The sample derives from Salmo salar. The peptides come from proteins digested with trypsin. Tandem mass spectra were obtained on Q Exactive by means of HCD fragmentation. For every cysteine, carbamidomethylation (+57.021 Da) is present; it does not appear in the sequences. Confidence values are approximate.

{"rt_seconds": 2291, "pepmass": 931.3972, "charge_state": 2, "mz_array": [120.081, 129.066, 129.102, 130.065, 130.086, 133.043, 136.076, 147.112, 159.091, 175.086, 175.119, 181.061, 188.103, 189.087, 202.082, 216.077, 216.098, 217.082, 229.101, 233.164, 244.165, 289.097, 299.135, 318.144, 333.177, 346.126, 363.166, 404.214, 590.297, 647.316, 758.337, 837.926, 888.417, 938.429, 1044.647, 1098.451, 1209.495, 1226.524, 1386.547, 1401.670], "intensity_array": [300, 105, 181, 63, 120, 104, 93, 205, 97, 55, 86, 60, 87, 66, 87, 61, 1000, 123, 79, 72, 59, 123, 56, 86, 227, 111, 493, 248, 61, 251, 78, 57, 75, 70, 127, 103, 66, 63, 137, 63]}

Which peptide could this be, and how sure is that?
- TNFLCQCYQGWAGEK (fairly confident)

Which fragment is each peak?
immonium F at 120.081 | int(AG) at 129.066 | y1-18 at 129.102 | y1-17 at 130.086 | immonium C(cam) at 133.043 | immonium Y at 136.076 | y1 at 147.112 | immonium W at 159.091 | a2 at 188.103 | b2 at 216.098 | int(CQ) at 289.097 | y3 at 333.177 | b3 at 363.166 | y4 at 404.214 | y5 at 590.297 | y6 at 647.316 | y7-17 at 758.337 | y8 at 938.429 | y9 at 1098.451 | y10-17 at 1209.495 | y10 at 1226.524 | y11 at 1386.547

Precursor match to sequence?
Theory gives m/z 931.4034; the error is then -6.7 ppm.

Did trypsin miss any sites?
No.

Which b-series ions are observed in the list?
b2 and b3.